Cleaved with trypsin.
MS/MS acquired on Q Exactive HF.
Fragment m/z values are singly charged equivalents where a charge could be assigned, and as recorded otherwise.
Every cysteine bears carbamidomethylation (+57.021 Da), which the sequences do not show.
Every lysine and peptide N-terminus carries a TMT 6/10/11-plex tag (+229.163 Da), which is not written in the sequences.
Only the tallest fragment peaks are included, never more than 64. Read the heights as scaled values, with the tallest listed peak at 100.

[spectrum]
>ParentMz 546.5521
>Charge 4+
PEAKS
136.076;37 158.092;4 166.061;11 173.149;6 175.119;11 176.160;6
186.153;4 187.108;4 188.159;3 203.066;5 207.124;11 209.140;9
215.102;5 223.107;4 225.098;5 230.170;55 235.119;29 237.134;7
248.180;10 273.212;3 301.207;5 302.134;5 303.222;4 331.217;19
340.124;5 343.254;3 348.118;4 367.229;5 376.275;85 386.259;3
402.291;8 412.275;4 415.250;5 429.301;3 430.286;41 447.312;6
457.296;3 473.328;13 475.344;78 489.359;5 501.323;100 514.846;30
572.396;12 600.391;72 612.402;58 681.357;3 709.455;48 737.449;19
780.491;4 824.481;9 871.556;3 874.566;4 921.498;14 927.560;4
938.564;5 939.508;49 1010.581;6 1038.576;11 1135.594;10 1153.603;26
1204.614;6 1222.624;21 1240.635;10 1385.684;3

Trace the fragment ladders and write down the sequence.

A precursor at m/z 546.5521 with charge 4+ means a neutral mass of 2182.179 Da.

y series from the C-terminal end, starting value H2O + H+ (19.018):
y1 376.275: +357.257 = K(+229.16)
y2 475.344: +99.069 = V
y3 612.402: +137.058 = H
y4 709.455: +97.053 = P
y5 780.491: +71.036 = A
Remainder from the last y ion to MH+: 1402.70 = residues not identified by this step

Take a proton (1.007) as the start and read the b series from the N-terminus:
b1 331.217: +330.210 = T with the terminal +229.16
b2 430.286: +99.069 = V
b3 501.323: +71.037 = A
b4 600.391: +99.068 = V
b5 737.449: +137.058 = H
b6 824.481: +87.032 = S
b7 939.508: +115.027 = D
b8 1038.576: +99.068 = V
b9 1153.603: +115.027 = D
b10 1240.635: +87.032 = S

The complement of y 780.491 lies 163.07 from b 1240.635: Y

Peptide matched to the spectrum: TVAVHSDVDSYAPHVK, computed mass 2182.179 Da.

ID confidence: 0.99
Ion assignments: {"immonium Y": 136.076, "internal DV-CO": 187.108, "internal SD": 203.066, "internal PH-CO": 207.124, "internal VH-CO": 209.140, "internal DV": 215.102, "internal HS": 225.098, "tag ion": 230.170, "internal PH": 235.119, "internal VH": 237.134, "internal SDV": 302.134, "a1": 303.222, "b1": 331.217, "internal HSD": 340.124, "y1": 376.275, "a2": 402.291, "b2-H2O": 412.275, "b2": 430.286, "a3": 473.328, "y2": 475.344, "b3": 501.323, "a4": 572.396, "b4": 600.391, "y3": 612.402, "y4": 709.455, "b5": 737.449, "y5": 780.491, "b6": 824.481, "b7-H2O": 921.498, "b7": 939.508, "a8": 1010.581, "b8": 1038.576, "b9-H2O": 1135.594, "b9": 1153.603, "b10-H2O": 1222.624, "b10": 1240.635, "b11-H2O": 1385.684}